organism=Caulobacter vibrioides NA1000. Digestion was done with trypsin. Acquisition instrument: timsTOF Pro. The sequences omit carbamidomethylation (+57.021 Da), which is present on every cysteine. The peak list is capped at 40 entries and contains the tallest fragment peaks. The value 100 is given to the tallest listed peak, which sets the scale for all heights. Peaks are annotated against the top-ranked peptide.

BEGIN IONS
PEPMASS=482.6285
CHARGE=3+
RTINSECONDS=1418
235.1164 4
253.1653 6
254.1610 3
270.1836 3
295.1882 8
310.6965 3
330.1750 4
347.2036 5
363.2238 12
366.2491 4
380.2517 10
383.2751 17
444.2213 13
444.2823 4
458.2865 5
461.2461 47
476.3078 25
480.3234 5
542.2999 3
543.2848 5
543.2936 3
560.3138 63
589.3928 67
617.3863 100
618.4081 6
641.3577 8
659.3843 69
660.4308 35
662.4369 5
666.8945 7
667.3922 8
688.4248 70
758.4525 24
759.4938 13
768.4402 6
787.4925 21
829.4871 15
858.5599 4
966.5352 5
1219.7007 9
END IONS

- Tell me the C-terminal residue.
  Arginine (R).

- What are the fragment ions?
  347.2036 (y3 +TAR); 461.2461 (y4 +N); 560.3138 (y5 +V); 659.3843 (y6 +V); 758.4525 (y7 +V); 829.4871 (y8 +A); 1219.7007 (y11 +RPH); 666.8945 (y12++ +L); 383.2751 (b3 +LLR); 480.3234 (b4 +P); 617.3863 (b5 +H); 688.4248 (b6 +A); 787.4925 (b7 +V); 330.1750 (y3-NH3); 444.2213 (y4-NH3); 542.2999 (y5-H2O); 543.2848 (y5-NH3); 366.2491 (b3-NH3); 589.3928 (a5); 660.4308 (a6); 759.4938 (a7); 235.1164 (PH internal); 254.1610 (RP internal); 667.3922 (y12++ iso1)

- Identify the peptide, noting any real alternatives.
  LLRPHAVVVNTAR (99%)